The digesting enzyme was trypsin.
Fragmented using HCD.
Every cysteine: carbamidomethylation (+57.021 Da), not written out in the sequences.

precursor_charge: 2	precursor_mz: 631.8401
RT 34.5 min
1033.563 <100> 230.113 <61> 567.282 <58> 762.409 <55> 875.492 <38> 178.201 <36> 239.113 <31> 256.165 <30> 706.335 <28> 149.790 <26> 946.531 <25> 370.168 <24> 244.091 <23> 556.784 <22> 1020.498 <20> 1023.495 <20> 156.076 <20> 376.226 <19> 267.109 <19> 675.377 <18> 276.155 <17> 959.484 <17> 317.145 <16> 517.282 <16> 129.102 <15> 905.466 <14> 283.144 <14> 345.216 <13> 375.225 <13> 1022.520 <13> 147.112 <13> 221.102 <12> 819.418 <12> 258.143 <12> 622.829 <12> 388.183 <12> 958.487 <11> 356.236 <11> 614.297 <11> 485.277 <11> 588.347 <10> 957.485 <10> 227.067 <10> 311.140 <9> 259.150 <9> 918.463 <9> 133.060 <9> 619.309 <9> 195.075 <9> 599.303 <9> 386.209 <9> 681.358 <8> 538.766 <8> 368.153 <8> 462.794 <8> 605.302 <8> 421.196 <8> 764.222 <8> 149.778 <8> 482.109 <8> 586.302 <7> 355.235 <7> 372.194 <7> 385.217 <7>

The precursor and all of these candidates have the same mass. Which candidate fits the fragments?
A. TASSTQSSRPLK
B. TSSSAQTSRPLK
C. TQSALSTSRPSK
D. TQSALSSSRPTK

Pick D, TQSALSSSRPTK. For the b and y ions, the match counts are 1 for A, 1 for B, 10 for C and 13 for D.

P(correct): 99%
Identified fragments: {"y1-H2O": 129.102, "y1": 147.112, "b2": 230.113, "b3": 317.145, "y3": 345.216, "b4-H2O": 370.168, "b4": 388.183, "y10^2": 517.282, "y5": 588.347, "parent-H2O^2": 622.829, "y6": 675.377, "y7": 762.409, "y8": 875.492, "b9": 918.463, "y9": 946.531, "y10": 1033.563}